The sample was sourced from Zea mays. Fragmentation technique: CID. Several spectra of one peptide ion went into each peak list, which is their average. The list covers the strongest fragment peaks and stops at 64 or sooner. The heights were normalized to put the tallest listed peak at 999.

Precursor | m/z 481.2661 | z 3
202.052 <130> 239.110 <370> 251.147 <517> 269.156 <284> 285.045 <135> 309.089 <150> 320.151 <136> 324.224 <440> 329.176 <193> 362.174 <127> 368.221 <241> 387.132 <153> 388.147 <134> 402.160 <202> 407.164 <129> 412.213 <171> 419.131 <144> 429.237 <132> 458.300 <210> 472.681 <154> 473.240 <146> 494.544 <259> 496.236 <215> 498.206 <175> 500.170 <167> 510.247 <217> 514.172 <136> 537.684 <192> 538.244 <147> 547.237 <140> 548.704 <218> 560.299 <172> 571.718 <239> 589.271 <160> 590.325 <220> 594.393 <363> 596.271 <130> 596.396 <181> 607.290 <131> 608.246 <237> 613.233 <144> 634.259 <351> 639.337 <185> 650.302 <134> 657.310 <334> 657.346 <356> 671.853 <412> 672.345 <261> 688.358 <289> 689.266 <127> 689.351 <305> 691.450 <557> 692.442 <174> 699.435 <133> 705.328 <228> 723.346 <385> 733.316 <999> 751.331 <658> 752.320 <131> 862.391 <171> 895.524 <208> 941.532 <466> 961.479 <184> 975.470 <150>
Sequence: VYTHSYPLLVLH
Est. probability: 99%
Calculated monoisotopic mass: 1440.7765 Da
Share of listed intensity explained: 40%
Order not shown by the fragments: T3-H4, S5-Y6, L11-H12
Fragment matches: 251.15 = y2-H2O | 269.16 = y2 | 324.22 = int(PLL) | 368.22 = y3 | 590.33 = y10++ | 594.39 = y5 | 671.85 = y11++ | 672.35 = y11++ iso1 | 691.45 = y6 | 692.44 = y6 iso1 | 723.35 = a6 | 733.32 = b6-H2O | 751.33 = b6 | 941.53 = y8 | 961.48 = b8